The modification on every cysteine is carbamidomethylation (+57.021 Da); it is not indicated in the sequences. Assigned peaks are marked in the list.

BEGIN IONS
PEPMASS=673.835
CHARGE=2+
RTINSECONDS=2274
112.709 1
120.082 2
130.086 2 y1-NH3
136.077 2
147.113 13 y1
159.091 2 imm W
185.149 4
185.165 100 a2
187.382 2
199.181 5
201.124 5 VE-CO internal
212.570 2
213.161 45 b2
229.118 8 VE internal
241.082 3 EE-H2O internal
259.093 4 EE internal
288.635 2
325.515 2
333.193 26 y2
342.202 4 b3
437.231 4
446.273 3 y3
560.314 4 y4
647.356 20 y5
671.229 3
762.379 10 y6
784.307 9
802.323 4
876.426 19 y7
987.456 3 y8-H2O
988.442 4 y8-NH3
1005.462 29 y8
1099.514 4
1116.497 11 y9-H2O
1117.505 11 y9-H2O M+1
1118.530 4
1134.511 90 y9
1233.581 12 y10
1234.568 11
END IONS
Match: IVEENDSNIWK [confident, 99%]
Molecular formula: C59H91N15O21
Share of listed intensity explained: 88%
Measured neutral mass: 1345.655 Da

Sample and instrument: Origin (species): Homo sapiens. Frag. method: HCD.